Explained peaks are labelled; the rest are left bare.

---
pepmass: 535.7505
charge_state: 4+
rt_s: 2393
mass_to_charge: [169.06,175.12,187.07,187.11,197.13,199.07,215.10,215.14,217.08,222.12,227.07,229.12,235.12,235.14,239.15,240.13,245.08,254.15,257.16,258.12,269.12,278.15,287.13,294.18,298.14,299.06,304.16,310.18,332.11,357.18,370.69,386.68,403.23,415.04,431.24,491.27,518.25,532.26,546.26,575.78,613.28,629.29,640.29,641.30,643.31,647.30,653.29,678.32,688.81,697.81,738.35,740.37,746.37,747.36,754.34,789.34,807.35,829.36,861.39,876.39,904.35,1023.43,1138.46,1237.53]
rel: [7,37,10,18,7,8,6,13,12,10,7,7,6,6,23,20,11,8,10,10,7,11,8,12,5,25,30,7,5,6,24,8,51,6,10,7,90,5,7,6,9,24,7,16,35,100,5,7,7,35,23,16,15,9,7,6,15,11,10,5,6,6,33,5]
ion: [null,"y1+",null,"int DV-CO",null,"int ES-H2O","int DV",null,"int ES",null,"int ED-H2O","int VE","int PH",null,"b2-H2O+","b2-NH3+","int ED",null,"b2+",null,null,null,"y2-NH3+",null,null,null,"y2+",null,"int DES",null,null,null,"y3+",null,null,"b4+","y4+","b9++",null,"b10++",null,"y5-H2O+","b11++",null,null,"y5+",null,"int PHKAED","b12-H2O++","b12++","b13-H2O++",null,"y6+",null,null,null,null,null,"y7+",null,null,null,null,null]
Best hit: KQPHKAEDESEDVEDVER
Conf.: very high
Modifications: none
Chemical formula: C87H138N26O37
Calculated mass: 2138.9716 Da
Cleavages seen: 11 of 17
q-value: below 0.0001
Protein match: Ubiquitin-conjugating enzyme E2-34 kDa (CDC34, P14682)
Location: 273-290
Organism: Saccharomyces cerevisiae
Measured neutral mass: 2138.973 Da
Residues the ladder does not order: K1-Q2, P3-H4, K5-E9

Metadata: Sample from Saccharomyces cerevisiae. Recorded for this sample: material: whole cell lysate, affinity pulldown eluate; medium: YPD; time: mid-exponential phase. For digestion, trypsin was used. MS instrument: Q Exactive.